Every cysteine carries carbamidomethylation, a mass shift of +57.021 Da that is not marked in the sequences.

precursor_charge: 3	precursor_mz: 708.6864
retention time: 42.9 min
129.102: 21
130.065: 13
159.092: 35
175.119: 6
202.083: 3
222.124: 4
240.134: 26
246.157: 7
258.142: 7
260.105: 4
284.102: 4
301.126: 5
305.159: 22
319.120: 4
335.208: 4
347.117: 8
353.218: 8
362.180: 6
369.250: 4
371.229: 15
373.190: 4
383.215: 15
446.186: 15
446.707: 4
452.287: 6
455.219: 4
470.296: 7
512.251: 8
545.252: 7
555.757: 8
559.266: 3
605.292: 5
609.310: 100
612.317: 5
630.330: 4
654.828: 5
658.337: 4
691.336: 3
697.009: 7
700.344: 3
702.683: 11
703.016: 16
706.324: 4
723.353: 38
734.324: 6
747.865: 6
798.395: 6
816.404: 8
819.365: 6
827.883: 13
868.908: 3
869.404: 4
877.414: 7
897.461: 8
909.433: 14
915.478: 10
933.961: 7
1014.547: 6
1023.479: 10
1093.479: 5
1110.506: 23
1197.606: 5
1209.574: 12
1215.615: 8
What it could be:
1) EKLVCWVVSNWNPEHAR, probability 99%
Calculated monoisotopic mass: 2123.0371 Da | Error: +0.1 ppm | Share of listed intensity explained: 87% | Observed mass: 2123.037 Da | Order not shown by the fragments: E1-K2, P13-E14
What each peak is: 159.09 = W immonium, 175.12 = y1, 202.08 = internal SN, 240.13 = b2-18, 246.16 = y2, 258.14 = b2, 260.11 = internal VC, 305.16 = y5^2, 319.12 = internal CW-28, 347.12 = internal CW, 353.22 = b3-18, 362.18 = y6^2, 371.23 = b3, 373.19 = internal LVC, 383.22 = y3, 446.19 = internal VCW, 446.71 = y7-17^2, 452.29 = b4-18, 455.22 = y7^2, 470.30 = b4, 545.25 = internal VCWV, 555.76 = y9^2, 559.27 = internal LVCW, 605.29 = y10^2, 609.31 = y5, 612.32 = b5-18, 630.33 = b5, 654.83 = y11^2, 702.68 = precursor-18^3, 703.02 = precursor-17^3, 706.32 = y6-17, 723.35 = y6, 747.87 = y12^2, 798.40 = b6-18, 816.40 = b6, 819.37 = y13-17^2, 827.88 = y13^2, 868.91 = y14-17^2, 869.40 = y14-17^2+i, 877.41 = y14^2, 897.46 = b7-18, 909.43 = y7, 915.48 = b7, 933.96 = y15^2, 1014.55 = b8, 1023.48 = y8, 1093.48 = y9-17, 1110.51 = y9, 1197.61 = b10-18, 1209.57 = y10, 1215.62 = b10

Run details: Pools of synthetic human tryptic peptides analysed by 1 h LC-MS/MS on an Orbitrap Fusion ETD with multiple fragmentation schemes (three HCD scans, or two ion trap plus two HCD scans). Experimental condition: run type: standard. Fragmentation technique: HCD. These are synthetic peptides, not a digest.